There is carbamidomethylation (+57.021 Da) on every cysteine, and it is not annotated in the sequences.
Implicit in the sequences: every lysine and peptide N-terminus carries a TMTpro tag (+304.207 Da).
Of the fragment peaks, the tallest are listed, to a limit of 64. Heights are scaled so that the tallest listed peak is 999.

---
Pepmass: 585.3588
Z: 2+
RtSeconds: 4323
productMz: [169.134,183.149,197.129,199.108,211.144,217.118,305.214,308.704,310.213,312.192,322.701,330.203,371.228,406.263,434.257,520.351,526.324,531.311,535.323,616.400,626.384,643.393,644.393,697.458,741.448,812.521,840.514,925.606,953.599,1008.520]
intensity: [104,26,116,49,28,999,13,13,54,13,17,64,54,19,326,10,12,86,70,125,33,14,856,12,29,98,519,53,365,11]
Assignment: EPIPVLPT
Posterior probability: 99%
Modified residues: only the fixed ones
Molecular formula: C49[13C]7H93N9[15N]2O15
Calculated mass: 1168.7028 Da
Matched intensity: 95%
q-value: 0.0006
Precursor neutral mass: 1168.703 Da
Order taken from the database: P7-T8
Ion assignments: internal PV-CO (169.134); internal PI-CO (183.149); internal PV (197.129); y2-H2O+ (199.108); internal PI (211.144); y2+ (217.118); whole tag (305.214); internal IPV (310.213); y3-H2O+ (312.192); y3+ (330.203); a1+ (406.263); b1+ (434.257); internal PIPVL (520.351); y5+ (526.324); b2+ (531.311); a3+ (616.400); b3-H2O+ (626.384); b3+ (644.393); b4+ (741.448); a5+ (812.521); b5+ (840.514); a6+ (925.606); b6+ (953.599)

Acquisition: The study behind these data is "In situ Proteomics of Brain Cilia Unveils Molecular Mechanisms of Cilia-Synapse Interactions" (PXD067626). The sample was taken from Mus musculus. Cleavage enzyme: trypsin. Fragmentation | HCD.